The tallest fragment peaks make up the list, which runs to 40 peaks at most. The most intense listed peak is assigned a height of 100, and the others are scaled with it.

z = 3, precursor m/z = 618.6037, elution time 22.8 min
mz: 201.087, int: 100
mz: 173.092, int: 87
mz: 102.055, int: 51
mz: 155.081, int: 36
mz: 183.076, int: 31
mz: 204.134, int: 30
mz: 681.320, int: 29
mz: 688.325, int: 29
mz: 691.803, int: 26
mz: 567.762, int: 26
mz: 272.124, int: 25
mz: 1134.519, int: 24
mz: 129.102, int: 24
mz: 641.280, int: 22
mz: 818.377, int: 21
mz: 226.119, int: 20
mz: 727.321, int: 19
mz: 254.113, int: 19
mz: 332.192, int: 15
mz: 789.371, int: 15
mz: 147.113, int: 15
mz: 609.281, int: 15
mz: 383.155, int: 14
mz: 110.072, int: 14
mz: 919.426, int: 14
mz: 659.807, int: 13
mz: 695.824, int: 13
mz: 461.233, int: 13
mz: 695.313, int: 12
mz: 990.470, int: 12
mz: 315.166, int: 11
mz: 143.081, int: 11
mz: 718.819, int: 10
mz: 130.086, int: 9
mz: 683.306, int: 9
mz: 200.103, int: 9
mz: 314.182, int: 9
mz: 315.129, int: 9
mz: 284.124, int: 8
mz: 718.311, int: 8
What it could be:
  EAAEATM(ox)GSATHGYEQGK - 0.99
Modified residues: oxidation on M7 | Molecular formula: C75H116N22O31S | Calculated monoisotopic mass: 1852.7898 Da | Share of listed intensity explained: 83% | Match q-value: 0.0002 | Source protein: Uncharacterized protein (D9Q98_008985, A0A9D4TGZ0) | Organism: Chlorella vulgaris | Neutral mass: 1852.789 Da | Stretches of unproven order: E1-A2, G8-S9, G13-Y14
Peak identities:
a1 102.055
imm. H 110.072
y1-H2O 129.102
y1-NH3 130.086
internal AA 143.081
y1 147.113
a2 173.092
b2-H2O 183.076
b2 201.087
y2 204.134
b3-H2O 254.113
b3 272.124
y3-H2O 314.182
internal EQG 315.129
y3-NH3 315.166
y3 332.192
b4-H2O 383.155
y4 461.233
y11(2+) 567.762
y12-CH4SO(2+) 609.281
y12(2+) 641.280
y13-CH4SO(2+) 659.807
y6 681.320
y13(2+) 691.803
y14-H2O(2+) 718.311
y14-H2O(2+) isotope 718.819
y14(2+) 727.321
y7 818.377
y8 919.426
y9 990.470
y11 1134.519

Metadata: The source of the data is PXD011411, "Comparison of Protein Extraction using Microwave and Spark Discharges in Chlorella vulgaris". The sample originates from Chlorella vulgaris. Conditions of this sample: material: whole cells; treatment: spark discharge; extract: pellet; time: directly processed. The protease here was trypsin. Fragmentation was carried out by HCD, with Q Exactive as the instrument.